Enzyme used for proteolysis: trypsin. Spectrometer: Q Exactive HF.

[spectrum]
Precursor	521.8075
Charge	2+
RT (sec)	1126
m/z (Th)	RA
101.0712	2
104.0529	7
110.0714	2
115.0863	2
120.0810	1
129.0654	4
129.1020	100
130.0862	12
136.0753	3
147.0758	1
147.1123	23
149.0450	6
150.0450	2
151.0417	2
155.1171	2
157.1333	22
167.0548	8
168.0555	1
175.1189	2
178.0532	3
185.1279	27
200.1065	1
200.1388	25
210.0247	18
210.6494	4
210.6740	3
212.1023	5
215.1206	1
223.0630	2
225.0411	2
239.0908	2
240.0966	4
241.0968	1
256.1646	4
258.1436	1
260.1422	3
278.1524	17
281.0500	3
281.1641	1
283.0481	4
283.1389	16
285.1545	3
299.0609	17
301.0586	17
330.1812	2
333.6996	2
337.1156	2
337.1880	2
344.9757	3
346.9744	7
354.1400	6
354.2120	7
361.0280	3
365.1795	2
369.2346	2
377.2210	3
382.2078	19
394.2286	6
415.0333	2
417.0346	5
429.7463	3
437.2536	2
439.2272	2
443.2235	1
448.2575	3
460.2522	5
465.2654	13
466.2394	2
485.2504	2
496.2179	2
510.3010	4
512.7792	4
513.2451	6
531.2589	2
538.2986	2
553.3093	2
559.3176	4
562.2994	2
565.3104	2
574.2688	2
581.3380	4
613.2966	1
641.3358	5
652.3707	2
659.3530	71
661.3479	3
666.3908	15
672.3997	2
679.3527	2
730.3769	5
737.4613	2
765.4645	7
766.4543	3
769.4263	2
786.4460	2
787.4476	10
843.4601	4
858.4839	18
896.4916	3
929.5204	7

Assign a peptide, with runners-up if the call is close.
LAAKPNAVMK
Assignment confidence: 99%

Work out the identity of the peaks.
y1-H2O (129.1020); y6 (659.3530); b2 (185.1279); y1 (147.1123); a2 (157.1333); PNAV internal (382.2078); y8 (858.4839); y2 (278.1524); PNA internal (283.1389); b7 (666.3908); y9^2 (465.2654); y1-NH3 (130.0862); y7 (787.4476); b8 (765.4645); imm M (104.0529); y9 (929.5204); y7^2 (394.2286); PNAVM internal (513.2451); b3 (256.1646); y8^2 (429.7463); y4 (448.2575); b9 (896.4916); y2-H2O (260.1422); NAV internal (285.1545); y3 (377.2210); a8 (737.4613); y5 (562.2994); b7^2 (333.6996); y6^2 (330.1812)

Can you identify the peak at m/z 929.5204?
At m/z 929.5204 the ion is y9, which denotes the last 9 residues (AAKPNAVMK), charge 1+.